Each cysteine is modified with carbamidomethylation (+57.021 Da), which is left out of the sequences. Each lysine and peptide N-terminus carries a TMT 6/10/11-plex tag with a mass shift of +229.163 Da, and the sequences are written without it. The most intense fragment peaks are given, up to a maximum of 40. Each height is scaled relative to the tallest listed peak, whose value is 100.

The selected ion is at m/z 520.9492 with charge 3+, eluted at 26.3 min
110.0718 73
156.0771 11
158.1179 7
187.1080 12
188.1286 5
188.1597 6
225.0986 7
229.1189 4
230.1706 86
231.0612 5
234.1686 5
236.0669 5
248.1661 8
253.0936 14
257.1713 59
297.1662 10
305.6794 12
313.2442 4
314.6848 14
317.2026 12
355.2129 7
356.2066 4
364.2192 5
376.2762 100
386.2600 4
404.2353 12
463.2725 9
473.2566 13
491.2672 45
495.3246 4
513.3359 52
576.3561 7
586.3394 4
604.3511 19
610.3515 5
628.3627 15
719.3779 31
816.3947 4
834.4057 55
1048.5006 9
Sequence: SSSLDDVDHK 0.99
Elemental formula: C60[13C]8H111N15[15N]2O24; Precursor mass error: +3.9 ppm; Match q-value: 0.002; Protein match: Stromal interaction molecule 1 (Stim1, P70302); Residues: 399-408; Measured neutral mass: 1559.826 Da; Specificity: one end was not made by the enzyme
Fragment assignments:
y1: 376.2762
y2: 513.3359
y2(2+): 257.1713
y3: 628.3627
y3(2+): 314.6848
y4(2+): 364.2192
b1: 317.2026
b2: 404.2353
b3: 491.2672
b4: 604.3511
b5: 719.3779
b6: 834.4057
b8: 1048.5006
y2-18: 495.3246
y3-18: 610.3515
y3-18(2+): 305.6794
y4-18(2+): 355.2129
b3-18: 473.2566
b4-18: 586.3394
b6-18: 816.3947
a3: 463.2725
a4: 576.3561
internal DH-28: 225.0986
internal LD: 229.1189
internal DD: 231.0612
internal DH: 253.0936
imm(H): 110.0718
cleaved tag: 230.1706

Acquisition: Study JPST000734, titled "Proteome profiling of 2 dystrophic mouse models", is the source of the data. Source species: Mus musculus. The sample: strain: C57BL/6 background; material: tibialis anterior muscle; health: mixed: healthy and Duchenne muscular dystrophy models; time: 16 weeks of age; multiplexed genotypes: wild type, mdx, mdx52 (3 mice each); fraction: IEF fraction 41. Digestion enzyme: trypsin. Instrument and fragmentation method: Q Exactive, HCD.